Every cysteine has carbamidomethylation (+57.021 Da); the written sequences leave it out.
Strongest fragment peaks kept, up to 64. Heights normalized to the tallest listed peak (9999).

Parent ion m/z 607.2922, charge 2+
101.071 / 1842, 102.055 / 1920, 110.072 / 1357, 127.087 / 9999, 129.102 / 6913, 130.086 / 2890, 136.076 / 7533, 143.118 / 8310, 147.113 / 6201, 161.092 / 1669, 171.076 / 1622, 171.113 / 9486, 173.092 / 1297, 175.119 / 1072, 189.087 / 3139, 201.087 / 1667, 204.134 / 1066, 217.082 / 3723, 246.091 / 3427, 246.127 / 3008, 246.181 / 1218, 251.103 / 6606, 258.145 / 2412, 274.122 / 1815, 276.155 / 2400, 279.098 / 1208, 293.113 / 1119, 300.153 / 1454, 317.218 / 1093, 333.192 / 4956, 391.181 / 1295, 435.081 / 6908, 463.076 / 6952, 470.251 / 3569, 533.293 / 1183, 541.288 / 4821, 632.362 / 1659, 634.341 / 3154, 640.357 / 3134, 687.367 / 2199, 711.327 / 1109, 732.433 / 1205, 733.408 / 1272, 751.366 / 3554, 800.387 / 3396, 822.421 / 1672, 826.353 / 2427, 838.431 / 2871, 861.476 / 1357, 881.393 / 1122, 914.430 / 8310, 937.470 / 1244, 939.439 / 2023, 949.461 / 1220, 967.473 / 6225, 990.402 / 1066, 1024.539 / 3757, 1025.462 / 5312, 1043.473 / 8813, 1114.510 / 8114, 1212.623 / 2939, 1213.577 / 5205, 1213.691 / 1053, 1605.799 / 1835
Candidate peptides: {"VAENCVAHWK": "near certain, 99%"}
Calculated monoisotopic mass: 1212.5710 Da
Bond coverage: 9 of 9
Peaks accounted for: b2 (171.113); y8 (1043.473); a2 (143.118); y7 (914.430); y9 (1114.510); y1-H2O (129.102); y1 (147.113); y8-H2O (1025.462); parent (1213.577); y2 (333.192); y4 (541.288); y3 (470.251); y6 (800.387); y5 (640.357); y1-NH3 (130.086); E immonium (102.055); b3 (300.153); H immonium (110.072); b8 (881.393)

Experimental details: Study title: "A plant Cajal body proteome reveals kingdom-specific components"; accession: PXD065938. Source species: Nicotiana benthamiana. The sample: material: leaf; extract: streptavidin-enriched biotinylated proteins; treatment: biotin labelling; method: Q Exactive HF, top7; pooled peak list. The peptides result from digestion with trypsin. Charge deconvolution was applied to those fragments whose charge was readable.